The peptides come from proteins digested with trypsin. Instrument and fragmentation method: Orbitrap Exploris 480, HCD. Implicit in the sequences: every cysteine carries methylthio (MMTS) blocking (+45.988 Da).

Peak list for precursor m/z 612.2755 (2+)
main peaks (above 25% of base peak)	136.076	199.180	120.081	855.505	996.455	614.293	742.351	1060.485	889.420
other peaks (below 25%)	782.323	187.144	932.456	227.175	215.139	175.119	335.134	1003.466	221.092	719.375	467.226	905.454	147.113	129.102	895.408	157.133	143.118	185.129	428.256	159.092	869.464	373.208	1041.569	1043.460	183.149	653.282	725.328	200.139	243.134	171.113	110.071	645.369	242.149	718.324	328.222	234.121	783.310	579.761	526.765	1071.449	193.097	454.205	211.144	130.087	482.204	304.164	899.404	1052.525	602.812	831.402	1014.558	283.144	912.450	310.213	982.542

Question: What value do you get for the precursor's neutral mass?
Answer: Applying (m/z − 1.00728) × 2 yields 1222.536 Da.

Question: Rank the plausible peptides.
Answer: YGNFQFYER [99%]

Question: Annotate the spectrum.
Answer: y1 = 175.12, y2 = 304.16, y3 = 467.23, y4 = 614.29, y5 = 742.35, y6 = 889.42, y7 = 1003.47, y8 = 1060.49, b2 = 221.09, b3 = 335.13, b4 = 482.20, y5-NH3 = 725.33, y8-NH3 = 1043.46, a2 = 193.10, a4 = 454.21, immonium F = 120.08, immonium Y = 136.08